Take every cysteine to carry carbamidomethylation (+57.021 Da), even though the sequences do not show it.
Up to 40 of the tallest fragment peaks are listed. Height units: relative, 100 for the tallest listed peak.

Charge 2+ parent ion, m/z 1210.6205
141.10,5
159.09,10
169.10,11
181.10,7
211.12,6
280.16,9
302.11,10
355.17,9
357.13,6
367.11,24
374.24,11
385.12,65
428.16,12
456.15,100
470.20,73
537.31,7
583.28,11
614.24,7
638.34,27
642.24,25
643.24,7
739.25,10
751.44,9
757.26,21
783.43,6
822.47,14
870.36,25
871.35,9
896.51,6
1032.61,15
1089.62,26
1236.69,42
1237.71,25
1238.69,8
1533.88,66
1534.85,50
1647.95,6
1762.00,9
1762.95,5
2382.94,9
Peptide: CGSPAWDLPTVFGPIAITYNIK 90%
Modifications: only the fixed ones | Elemental formula: C113H170N26O31S | Mass error: +0.8 ppm | Matched intensity: 38% | Backbone bonds with an ion: 10 of 21 | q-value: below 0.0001 | Measured neutral mass: 2419.226 Da | Order taken from the database: C1-W6, D7-L8, P9-V11, P14-I15, N20-K22
Peaks accounted for:
internal PAWD 470.20
y14 1533.88
y11 1236.69
y5 638.34
y10 1089.62
y9 1032.61
y7 822.47
y3 374.24
immonium W 159.09
y6 751.44
y16 1762.00
y4 537.31

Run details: The sample derives from Mycobacterium tuberculosis. The sample: material: cells; medium: Middlebrook 7H9 with OADC; extract: whole-cell lysate, in-gel trypsin digest. For digestion, trypsin was used. These spectra were measured on Q Exactive.